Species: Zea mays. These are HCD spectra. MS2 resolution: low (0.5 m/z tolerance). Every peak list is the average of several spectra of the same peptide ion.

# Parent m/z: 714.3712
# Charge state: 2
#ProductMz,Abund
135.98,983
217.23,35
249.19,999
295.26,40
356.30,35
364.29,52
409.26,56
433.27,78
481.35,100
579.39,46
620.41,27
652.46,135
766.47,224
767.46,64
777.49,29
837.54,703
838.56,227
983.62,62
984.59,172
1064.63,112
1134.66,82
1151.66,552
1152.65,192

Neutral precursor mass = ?
Neutral mass = 2 × (m/z − 1.00728) = 1426.728 Da.

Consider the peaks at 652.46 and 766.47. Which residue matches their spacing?
Spacing 114.01 -> asparagine (N), residue mass 114.04.

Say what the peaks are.
y5 = 652.46; y6 = 766.47; y7 = 837.54; y9 = 1064.63; y10 = 1151.66; b3 = 364.29; b10 = 1134.66; a2 = 249.19; y6 M+1 = 767.46; y7 M+1 = 838.56; y10 M+1 = 1152.65

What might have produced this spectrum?
YISNIANMLNFK, 0.99

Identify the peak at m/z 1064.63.
m/z 1064.63: y9, the last 9 residues (NIANMLNFK), charge 1+.

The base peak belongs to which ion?
m/z 249.19 is a2: the first 2 residues (YI), charge 1+, minus CO.

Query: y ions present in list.
y5, y6, y7, y9 and y10.

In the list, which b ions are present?
b3 and b10.